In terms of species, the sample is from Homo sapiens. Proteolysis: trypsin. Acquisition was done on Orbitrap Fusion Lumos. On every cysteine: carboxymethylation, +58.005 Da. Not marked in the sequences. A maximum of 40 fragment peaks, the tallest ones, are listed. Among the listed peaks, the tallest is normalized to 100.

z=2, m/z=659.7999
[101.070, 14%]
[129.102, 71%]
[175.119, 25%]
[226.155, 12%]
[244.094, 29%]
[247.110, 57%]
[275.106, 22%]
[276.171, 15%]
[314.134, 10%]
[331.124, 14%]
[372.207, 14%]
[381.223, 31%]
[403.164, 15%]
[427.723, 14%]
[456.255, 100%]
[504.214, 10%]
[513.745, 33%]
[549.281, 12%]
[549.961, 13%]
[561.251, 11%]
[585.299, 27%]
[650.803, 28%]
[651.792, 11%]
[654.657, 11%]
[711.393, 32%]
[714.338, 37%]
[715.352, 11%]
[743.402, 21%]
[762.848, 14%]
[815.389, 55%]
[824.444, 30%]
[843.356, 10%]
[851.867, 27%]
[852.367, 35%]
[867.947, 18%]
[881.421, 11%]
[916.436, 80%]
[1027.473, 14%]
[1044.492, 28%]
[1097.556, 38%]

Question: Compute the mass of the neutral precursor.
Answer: A neutral mass of 1317.585 Da follows from (m/z − 1.00728) × 2.

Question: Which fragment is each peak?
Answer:
175.119	y1
456.255	y4
585.299	y5
714.338	y6
815.389	y7
916.436	y8
1044.492	y9
275.106	b2
403.164	b3
504.214	b4
1027.473	y9-NH3
513.745	y9-H2O^2
247.110	a2
101.070	immonium Q

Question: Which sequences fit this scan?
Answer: CLQTTEEPPSR
Reliability: 0.99

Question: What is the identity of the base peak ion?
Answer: m/z 456.255 is assigned as y4, that is, the last 4 residues (PPSR), charge 1+.

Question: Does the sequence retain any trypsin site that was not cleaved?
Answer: Count: 0.